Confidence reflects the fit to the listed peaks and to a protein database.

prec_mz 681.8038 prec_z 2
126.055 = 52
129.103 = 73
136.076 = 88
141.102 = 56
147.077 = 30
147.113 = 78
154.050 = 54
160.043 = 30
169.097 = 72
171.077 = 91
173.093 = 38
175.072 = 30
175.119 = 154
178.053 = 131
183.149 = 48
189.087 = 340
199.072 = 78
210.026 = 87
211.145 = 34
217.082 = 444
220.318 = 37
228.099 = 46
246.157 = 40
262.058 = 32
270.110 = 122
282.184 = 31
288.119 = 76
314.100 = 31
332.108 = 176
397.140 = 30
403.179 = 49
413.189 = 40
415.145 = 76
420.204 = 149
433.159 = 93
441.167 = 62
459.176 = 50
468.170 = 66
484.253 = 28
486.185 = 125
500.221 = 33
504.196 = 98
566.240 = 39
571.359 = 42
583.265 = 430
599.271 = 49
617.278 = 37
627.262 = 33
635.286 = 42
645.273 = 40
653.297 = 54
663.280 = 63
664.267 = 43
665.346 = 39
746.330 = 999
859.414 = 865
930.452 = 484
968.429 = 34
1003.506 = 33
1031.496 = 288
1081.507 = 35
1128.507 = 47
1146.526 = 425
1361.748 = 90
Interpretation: SEDTAIYYC(+71.04)AR (0.85) / none of these (0.15)
Modified residues: propionamide on C9
Neutral mass: 1361.593 Da
Marked peaks: imm Y = 136.076 | int(TA) = 173.093 | y1+ = 175.119 | a2+ = 189.087 | b2-H2O+ = 199.072 | b2+ = 217.082 | y2+ = 246.157 | int(DTA-H2O) = 270.110 | int(DTA) = 288.119 | b3-H2O+ = 314.100 | b3+ = 332.108 | y3-NH3+ = 403.179 | b4-H2O+ = 415.145 | y3+ = 420.204 | b4+ = 433.159 | b5-H2O+ = 486.185 | b5+ = 504.196 | y4-NH3+ = 566.240 | y4+ = 583.265 | b6-H2O+ = 599.271 | b6+ = 617.278 | y5+ = 746.330 | y6+ = 859.414 | y7+ = 930.452 | y8+ = 1031.496 | y9-H2O+ = 1128.507 | y9+ = 1146.526

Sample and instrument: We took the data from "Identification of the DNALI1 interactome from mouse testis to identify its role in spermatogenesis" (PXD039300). Sample origin: Mus musculus. Recorded for this sample: material: testis; genotype: Dnali1 knockout; treatment: anti-DNALI1 immunoprecipitation; extract: anti-DNALI1 immunoprecipitate; method: Orbitrap Fusion HCD DDA. The proteins underwent trypsin digestion. Peaks come from MaxQuant's processed lists, in which most multiply charged fragments are given as 1+.